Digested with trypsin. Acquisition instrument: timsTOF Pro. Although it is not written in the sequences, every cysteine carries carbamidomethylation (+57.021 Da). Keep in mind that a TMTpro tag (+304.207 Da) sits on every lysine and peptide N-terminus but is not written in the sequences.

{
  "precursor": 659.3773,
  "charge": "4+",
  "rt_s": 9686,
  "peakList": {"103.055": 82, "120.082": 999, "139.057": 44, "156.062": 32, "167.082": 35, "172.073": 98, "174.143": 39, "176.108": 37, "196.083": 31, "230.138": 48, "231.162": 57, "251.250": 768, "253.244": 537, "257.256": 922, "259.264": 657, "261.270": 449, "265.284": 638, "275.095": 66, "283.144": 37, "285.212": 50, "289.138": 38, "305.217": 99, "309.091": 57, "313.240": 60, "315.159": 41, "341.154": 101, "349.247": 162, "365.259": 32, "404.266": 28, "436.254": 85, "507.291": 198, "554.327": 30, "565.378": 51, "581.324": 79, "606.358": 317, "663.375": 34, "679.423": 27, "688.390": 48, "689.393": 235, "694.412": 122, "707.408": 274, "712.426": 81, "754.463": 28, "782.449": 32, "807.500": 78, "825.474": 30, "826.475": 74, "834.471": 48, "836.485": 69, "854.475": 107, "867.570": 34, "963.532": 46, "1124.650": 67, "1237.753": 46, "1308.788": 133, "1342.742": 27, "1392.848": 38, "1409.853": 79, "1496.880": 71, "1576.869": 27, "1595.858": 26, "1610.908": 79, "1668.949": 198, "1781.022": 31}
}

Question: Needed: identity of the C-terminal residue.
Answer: Residue: arginine (R).

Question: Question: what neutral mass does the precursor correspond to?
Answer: From (m/z − 1.00728) × 4 we get 2633.480 Da.

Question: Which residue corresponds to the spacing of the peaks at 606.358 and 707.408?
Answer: The difference is 101.050, which corresponds to threonine (T), residue mass 101.048.

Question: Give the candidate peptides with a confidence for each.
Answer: MAVTFIGNSTAIQELFKR 99%

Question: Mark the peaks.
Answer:
120.082  F immonium
436.254  b1+
507.291  b2+
554.327  y6-NH3++
606.358  b3+
689.393  b4-H2O+
707.408  b4+
825.474  y12-H2O++
826.475  a5+
834.471  y12++
854.475  b5+
867.570  y4+
1237.753  y7+
1308.788  y8+
1409.853  y9+
1496.880  y10+
1610.908  y11+
1781.022  y13+

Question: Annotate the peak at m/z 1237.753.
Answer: m/z 1237.753 = y7+; the last 7 residues (IQELFKR), charge 1+.